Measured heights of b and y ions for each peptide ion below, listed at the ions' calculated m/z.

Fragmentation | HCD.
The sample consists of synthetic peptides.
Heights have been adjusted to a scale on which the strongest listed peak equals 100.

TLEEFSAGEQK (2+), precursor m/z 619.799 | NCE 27
pk 147.113 4 = y1
pk 215.139 60 = b2
pk 275.171 7 = y2
pk 344.182 16 = b3
pk 383.690 3 = y7^2
pk 404.214 2 = y3
pk 448.211 1 = y8^2
pk 461.235 16 = y4
pk 473.224 10 = b4
pk 512.733 3 = y9^2
pk 532.273 15 = y5
pk 569.275 3 = y10^2
pk 619.305 45 = y6
pk 620.293 16 = b5
pk 707.325 1 = b6
pk 766.373 39 = y7
pk 778.362 1 = b7
pk 835.383 1 = b8
pk 895.416 39 = y8
pk 964.426 1 = b9
pk 1024.458 100 = y9
pk 1092.484 1 = b10
pk 1137.542 2 = y10

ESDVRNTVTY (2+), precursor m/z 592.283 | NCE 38
pk 182.081 100 = y1
pk 217.082 3 = b2
pk 283.129 79 = y2
pk 332.109 4 = b3
pk 401.688 2 = b7^2
pk 431.177 1 = b4
pk 587.278 8 = b5
pk 701.321 8 = b6
pk 753.389 7 = y6
pk 802.369 50 = b7
pk 852.457 9 = y7
pk 901.437 28 = b8
pk 967.484 9 = y8
pk 1002.485 8 = b9
pk 1054.516 3 = y9

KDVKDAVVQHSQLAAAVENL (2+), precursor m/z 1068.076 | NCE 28
pk 132.102 2 = y1
pk 244.129 6 = b2
pk 246.145 9 = y2
pk 343.198 7 = b3
pk 375.187 9 = y3
pk 471.293 8 = b4
pk 474.256 4 = y4
pk 545.293 4 = y5
pk 586.320 7 = b5
pk 616.330 7 = y6
pk 657.357 7 = b6
pk 668.354 5 = b12^2
pk 687.367 5 = y7
pk 724.896 11 = b13^2
pk 756.425 24 = b7
pk 760.415 22 = b14^2
pk 795.934 52 = b15^2
pk 831.452 100 = b16^2
pk 855.493 24 = b8
pk 880.986 83 = b17^2
pk 945.508 67 = b18^2
pk 946.515 12 = y18^2
pk 983.552 13 = b9
pk 1002.529 41 = b19^2
pk 1120.611 13 = b10
pk 1152.601 9 = y11
pk 1280.659 6 = y12
pk 1335.702 4 = b12
pk 1379.728 5 = y13
pk 1448.786 4 = b13
pk 1590.860 3 = b15